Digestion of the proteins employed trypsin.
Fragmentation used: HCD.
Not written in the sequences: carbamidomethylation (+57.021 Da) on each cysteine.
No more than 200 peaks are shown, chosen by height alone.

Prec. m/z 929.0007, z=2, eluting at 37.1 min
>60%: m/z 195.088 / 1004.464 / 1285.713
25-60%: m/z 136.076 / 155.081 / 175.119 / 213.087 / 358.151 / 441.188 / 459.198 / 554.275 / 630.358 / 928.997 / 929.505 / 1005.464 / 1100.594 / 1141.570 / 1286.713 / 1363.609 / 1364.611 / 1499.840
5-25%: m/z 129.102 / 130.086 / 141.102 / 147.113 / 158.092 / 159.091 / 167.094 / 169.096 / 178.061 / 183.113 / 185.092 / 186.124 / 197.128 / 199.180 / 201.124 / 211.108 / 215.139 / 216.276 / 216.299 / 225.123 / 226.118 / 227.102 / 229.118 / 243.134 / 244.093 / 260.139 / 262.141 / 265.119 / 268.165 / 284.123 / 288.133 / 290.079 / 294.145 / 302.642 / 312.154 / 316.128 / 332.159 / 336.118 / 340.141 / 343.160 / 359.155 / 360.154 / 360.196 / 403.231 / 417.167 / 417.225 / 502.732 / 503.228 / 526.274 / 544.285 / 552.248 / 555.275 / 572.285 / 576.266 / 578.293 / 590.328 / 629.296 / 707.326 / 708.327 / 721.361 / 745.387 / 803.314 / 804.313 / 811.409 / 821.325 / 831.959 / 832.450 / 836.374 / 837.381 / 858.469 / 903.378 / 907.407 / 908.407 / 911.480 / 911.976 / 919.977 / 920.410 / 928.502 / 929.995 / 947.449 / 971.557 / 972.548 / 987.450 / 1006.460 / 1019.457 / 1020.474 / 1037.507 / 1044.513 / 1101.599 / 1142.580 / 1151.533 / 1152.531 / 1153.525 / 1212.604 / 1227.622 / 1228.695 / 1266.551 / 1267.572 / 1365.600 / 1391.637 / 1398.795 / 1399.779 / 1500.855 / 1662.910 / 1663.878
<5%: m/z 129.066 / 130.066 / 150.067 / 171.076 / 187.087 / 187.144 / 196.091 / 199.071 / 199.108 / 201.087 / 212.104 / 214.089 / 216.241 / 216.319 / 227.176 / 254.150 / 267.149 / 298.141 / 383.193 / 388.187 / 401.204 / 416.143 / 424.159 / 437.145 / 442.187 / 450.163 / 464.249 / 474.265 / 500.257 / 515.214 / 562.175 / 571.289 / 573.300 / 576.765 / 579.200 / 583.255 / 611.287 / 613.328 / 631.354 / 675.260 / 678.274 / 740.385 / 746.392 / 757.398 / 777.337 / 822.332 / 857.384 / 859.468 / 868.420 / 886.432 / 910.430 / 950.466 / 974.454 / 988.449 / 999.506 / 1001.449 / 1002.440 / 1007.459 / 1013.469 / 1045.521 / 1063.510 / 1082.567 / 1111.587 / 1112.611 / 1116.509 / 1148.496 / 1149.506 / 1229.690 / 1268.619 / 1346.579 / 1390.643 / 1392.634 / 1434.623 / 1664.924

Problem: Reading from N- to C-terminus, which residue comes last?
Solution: R, that is, arginine.

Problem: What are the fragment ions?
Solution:
| m/z | ion |
|---|---|
| 175.119 | y1 |
| 403.231 | y3 |
| 630.358 | y5 |
| 745.387 | y6 |
| 858.469 | y7 |
| 971.557 | y8 |
| 1100.594 | y9 |
| 1228.695 | y10 |
| 1285.713 | y11 |
| 1398.795 | y12 |
| 1499.840 | y13 |
| 1662.910 | y14 |
| 831.959 | y14++ |
| 195.088 | b2 |
| 358.151 | b3 |
| 459.198 | b4 |
| 572.285 | b5 |
| 757.398 | b7 |
| 886.432 | b8 |
| 1112.611 | b10 |
| 158.092 | y1-NH3 |
| 613.328 | y5-NH3 |
| 340.141 | b3-H2O |
| 441.188 | b4-H2O |
| 554.275 | b5-H2O |
| 611.287 | b6-H2O |
| 167.094 | a2 |
| 544.285 | a5 |
| 928.997 | precursor++ |
| 186.124 | internal-GK |
| 187.144 | internal-TI-CO |
| 197.128 | internal-TI-H2O |
| 199.180 | internal-LI-CO |
| 201.124 | internal-ID-CO |
| 215.139 | internal-TI |
| 225.123 | internal-EL-H2O |
| 227.176 | internal-LI |
| 229.118 | internal-ID |
| 243.134 | internal-EL |
| 244.093 | internal-DQ |
| 265.119 | internal-YT |
| 343.160 | internal-DQV |
| 136.076 | Imm-Y |
| 196.091 | b2 13C |
| 359.155 | b3 13C |
| 442.187 | b4-H2O 13C |
| 555.275 | b5-H2O 13C |
| 746.392 | y6 13C |
| 859.468 | y7 13C |
| 929.505 | precursor++ 13C |
| 1101.599 | y9 13C |
| 1229.690 | y10 13C |
| 1286.713 | y11 13C |
| 1500.855 | y13 13C |

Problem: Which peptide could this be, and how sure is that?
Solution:
- GHYTIGKELIDQVLDR [near certain]

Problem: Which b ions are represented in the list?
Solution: b2, b3, b4, b5, b7, b8 and b10.

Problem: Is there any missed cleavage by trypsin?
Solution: 1 missed, following K7.

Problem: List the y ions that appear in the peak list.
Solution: y1, y3, y5, y6, y7, y8, y9, y10, y11, y12, y13 and y14.